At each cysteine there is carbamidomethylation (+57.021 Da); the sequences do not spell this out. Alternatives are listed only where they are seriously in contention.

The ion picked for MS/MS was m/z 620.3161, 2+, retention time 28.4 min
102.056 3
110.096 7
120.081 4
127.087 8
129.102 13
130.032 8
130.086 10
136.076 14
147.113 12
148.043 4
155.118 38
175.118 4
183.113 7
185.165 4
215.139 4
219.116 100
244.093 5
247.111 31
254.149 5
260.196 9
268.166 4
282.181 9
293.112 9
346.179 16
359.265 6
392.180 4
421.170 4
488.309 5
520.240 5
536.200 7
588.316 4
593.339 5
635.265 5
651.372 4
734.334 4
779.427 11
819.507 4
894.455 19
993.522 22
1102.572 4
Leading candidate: M(ox)VVDGAYEVIK 99%
PTMs: oxidation on M1
Intensity explained: 72%
Bonds covered: 8 of 10
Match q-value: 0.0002
Measured neutral mass: 1238.618 Da
Identified fragments: {"y1": 147.113, "y2": 260.196, "y3": 359.265, "y4": 488.309, "y5": 651.372, "y7": 779.427, "y8": 894.455, "y9": 993.522, "b2": 247.111, "b3": 346.179, "y1-H2O": 129.102, "y1-NH3": 130.086, "b2-CH4SO": 183.113, "b3-CH4SO": 282.181, "a2": 219.116, "prec-CH4SO²⁺": 588.316, "internal DGA": 244.093, "internal YE": 293.112, "internal YEV": 392.180, "internal GAYE": 421.170, "E immonium": 102.056, "Y immonium": 136.076}

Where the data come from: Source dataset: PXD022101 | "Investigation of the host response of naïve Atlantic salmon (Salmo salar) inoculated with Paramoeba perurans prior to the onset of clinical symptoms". Species sampled: Salmo salar. Digest: trypsin. Tandem mass spectra were obtained on Q Exactive by means of HCD fragmentation.